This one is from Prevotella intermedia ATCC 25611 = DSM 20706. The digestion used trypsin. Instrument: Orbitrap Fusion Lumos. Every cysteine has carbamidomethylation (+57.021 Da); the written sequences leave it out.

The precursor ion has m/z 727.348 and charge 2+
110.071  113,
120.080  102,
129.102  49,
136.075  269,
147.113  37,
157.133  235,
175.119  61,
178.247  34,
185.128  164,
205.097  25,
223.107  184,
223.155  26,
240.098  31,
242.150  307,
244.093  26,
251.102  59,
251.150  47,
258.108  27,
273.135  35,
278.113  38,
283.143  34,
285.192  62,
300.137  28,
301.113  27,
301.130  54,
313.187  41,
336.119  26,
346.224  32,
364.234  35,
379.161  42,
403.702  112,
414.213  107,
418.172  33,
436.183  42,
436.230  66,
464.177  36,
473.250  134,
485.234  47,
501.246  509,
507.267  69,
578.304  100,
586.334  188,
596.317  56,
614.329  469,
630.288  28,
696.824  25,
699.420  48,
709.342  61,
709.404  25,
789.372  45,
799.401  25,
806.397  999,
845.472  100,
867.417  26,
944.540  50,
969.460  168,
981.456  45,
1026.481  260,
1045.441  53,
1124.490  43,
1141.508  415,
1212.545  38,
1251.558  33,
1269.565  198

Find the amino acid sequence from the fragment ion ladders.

The precursor ion (m/z 727.348, charge 2+) has a neutral mass of 1452.681 Da.

The y ladder begins at 19.018 (water plus a proton) and is read from the C-terminus:
y1 175.119: +156.101 = R
y3 436.230: +261.111 = a gap (could be F + N, in either order)
y4 507.267: +71.037 = A
y5 578.304: +71.037 = A
y6 709.342: +131.038 = M
y7 806.397: +97.055 = P
y8 969.460: +163.063 = Y
y9 1026.481: +57.021 = G
y10 1141.508: +115.027 = perhaps D
y11 1212.545: +71.037 = A
y12 1269.565: +57.020 = G
From the final y ion to the full peptide (MH+): 184.12 = a gap (could be A + L/I, in either order)

b ladder as read from the N-terminus, with a proton (1.007) as the base:
b2 185.128: +184.121 = a gap (could be A + L/I, in either order)
b3 242.150: +57.022 = G
b4 313.187: +71.037 = A
b6 485.234: +172.047 = a gap (could be D + G, in either order)

So far the sequence reads {184.121}GA{115.027}GYPMAA{261.111}R, with masses in place of the unread parts.

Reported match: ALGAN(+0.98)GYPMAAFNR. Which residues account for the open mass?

- AL: calculated 184.121, observed 184.121
- N(+0.98): calculated 115.027, observed 115.027
- FN: calculated 261.111, observed 261.111
Calculated mass 1452.682 Da; observed 1452.681 Da.

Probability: 99%
Fragment matches:
- y1, 175.119
- y3, 436.230
- y4, 507.267
- y5, 578.304
- y6, 709.342
- y7, 806.397
- y7^2, 403.702
- y8, 969.460
- y9, 1026.481
- y10, 1141.508
- y11, 1212.545
- y12, 1269.565
- b2, 185.128
- b3, 242.150
- b4, 313.187
- b6, 485.234
- y7-17, 789.372
- y10-17, 1124.490
- b7-18, 630.288
- a2, 157.133
- a4, 285.192
- int. GAN(+0.98), 244.093
- int. PMA, 300.137
- int. GAN(+0.98)G, 301.113
- int. N(+0.98)GY, 336.119
- immonium F, 120.080
- immonium Y, 136.075